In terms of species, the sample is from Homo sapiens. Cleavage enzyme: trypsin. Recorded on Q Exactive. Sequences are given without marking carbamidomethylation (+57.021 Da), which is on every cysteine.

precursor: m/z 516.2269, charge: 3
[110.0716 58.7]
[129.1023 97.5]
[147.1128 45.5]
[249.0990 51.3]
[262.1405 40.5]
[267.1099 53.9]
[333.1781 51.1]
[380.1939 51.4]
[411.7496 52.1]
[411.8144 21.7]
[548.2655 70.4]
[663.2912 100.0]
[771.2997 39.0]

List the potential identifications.
- EHIM[Oxidation]EDLDTNADK - very high

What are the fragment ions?
y(6) (663.2912) | y(1)-H2O (129.1023) | y(5) (548.2655) | immonium H (110.0716) | b(2) (267.1099) | b(3) (380.1939) | b(2)-H2O (249.0990) | y(3) (333.1781) | y(1) (147.1128) | y(2) (262.1405) | b(6) (771.2997)

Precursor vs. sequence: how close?
Calculated m/z 516.2278 implies an error of -1.8 ppm.